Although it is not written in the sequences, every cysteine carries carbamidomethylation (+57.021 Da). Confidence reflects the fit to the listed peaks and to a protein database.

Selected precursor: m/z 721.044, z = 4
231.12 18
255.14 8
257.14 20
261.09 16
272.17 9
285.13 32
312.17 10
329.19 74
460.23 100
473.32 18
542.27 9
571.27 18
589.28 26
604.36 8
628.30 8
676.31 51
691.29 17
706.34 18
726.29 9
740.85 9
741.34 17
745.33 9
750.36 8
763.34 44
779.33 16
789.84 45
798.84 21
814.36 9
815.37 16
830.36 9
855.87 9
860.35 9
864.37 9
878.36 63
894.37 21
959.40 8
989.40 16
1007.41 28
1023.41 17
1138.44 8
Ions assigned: {"y2": 272.17, "y3": 329.19, "y4": 460.23, "y5": 589.28, "y6": 676.31, "y7": 763.34, "y8": 878.36, "y9": 1007.41, "b4": 542.27, "b15^2": 798.84, "b16^2": 864.37, "y2-NH3": 255.14, "y3-NH3": 312.17, "y5-H2O": 571.27, "y7-H2O": 745.33, "y8-H2O": 860.35, "y9-H2O": 989.40, "b14-H3PO4^2": 706.34, "b15-H2O^2": 789.84, "b16-H3PO4^2": 815.37, "b21-NH3^2": 1138.44, "int HF-CO": 257.14, "int EM": 261.09, "int HF": 285.13}
Best candidate: KHFES[Phospho]TGRASAEGASMM[Oxidation]EDSSEMGPR
Certainty: moderate, 70%
Could also be: KHFESTGRAS[Phospho]AEGASM[Oxidation]MEDSSEMGPR (very low, 10%); KHFES[Phospho]TGRASAEGASM[Oxidation]MEDSSEMGPR (very low, 10%)
The fragments leave the site open.
Neutral mass: 2880.147 Da

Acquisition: Taxon: Xenopus tropicalis. Uninjected control and mink1 CRISPR (crispant) embryos were collected at gastrula stages 10, 11.5 and 12 (stage 12 crispants split into phenotypic and normal-looking embryos) for proteomics to find mink1 targets, each sample analysed as an enriched fraction and its flow-through. The sample: material: whole embryo lysate, soluble fraction; genotype: mink1 crispant; treatment: Cas9 with mink1 sgRNA injection; time: stage 10. MS/MS acquired on LTQ Orbitrap Elite.